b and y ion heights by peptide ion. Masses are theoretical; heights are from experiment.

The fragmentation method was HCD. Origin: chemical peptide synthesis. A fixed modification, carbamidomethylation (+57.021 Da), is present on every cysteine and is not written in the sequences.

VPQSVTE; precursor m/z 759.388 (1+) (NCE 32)
148.06, 21 <y1>
197.13, 258 <b2>
249.11, 237 <y2>
325.19, 360 <b3>
348.18, 21 <y3>
412.22, 999 <b4>
435.21, 31 <y4>
511.29, 443 <b5>
563.27, 72 <y5>
612.34, 196 <b6>
660.32, 803 <y6>

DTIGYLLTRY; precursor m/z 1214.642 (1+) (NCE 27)
338.18, 20 <y2>
387.19, 30 <b4>
439.23, 20 <y3>
550.25, 80 <b5>
552.31, 20 <y4>
663.33, 110 <b6>
665.40, 20 <y5>
776.42, 40 <b7>
828.46, 10 <y6>
877.47, 20 <b8>
885.48, 20 <y7>
998.57, 40 <y8>
1033.57, 170 <b9>
1099.61, 999 <y9>

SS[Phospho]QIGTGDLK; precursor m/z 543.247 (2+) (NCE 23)
147.11, 80 <y1>
255.04, 50 <b2>
260.20, 340 <y2>
352.20, 10 <y7^2+>
375.22, 20 <y3>
383.10, 60 <b3>
416.23, 40 <y8^2+>
432.25, 90 <y4>
496.18, 110 <b4>
533.29, 90 <y5>
590.31, 999 <y6>
703.40, 370 <y7>
826.30, 20 <b8>
831.46, 60 <y8>